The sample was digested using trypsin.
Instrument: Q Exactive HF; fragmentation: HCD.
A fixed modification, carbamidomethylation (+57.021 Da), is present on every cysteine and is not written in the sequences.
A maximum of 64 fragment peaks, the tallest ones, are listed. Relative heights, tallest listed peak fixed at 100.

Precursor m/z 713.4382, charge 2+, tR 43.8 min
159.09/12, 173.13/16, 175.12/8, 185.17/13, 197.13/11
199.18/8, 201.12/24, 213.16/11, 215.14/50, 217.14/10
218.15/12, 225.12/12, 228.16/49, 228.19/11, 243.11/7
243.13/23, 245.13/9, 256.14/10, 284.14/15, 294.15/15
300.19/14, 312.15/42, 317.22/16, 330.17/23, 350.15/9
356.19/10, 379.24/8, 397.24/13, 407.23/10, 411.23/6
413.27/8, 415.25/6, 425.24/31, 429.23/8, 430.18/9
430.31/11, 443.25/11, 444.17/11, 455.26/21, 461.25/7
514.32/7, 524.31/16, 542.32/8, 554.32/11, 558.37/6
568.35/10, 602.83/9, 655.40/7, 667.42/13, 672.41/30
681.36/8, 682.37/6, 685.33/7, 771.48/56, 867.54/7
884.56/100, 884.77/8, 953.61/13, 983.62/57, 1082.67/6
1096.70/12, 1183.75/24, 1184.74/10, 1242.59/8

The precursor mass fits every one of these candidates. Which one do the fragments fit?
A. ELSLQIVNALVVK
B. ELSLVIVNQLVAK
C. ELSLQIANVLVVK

The answer is B, ELSLVIVNQLVAK.

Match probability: 99%
Annotated peaks:
- 218.15: y2
- 317.22: y3
- 430.31: y4
- 558.37: y5
- 672.41: y6
- 771.48: y7
- 884.56: y8
- 983.62: y9
- 1096.70: y10
- 1183.75: y11
- 243.13: b2
- 330.17: b3
- 443.25: b4
- 542.32: b5
- 655.40: b6
- 201.12: y2-NH3
- 300.19: y3-NH3
- 413.27: y4-NH3
- 867.54: y8-NH3
- 225.12: b2-H2O
- 312.15: b3-H2O
- 425.24: b4-H2O
- 524.31: b5-H2O
- 215.14: a2
- 415.25: a4
- 514.32: a5
- 185.17: internal LV-CO
- 213.16: internal LV
- 243.11: internal NQ
- 356.19: internal NQL
- 455.26: internal IVNQ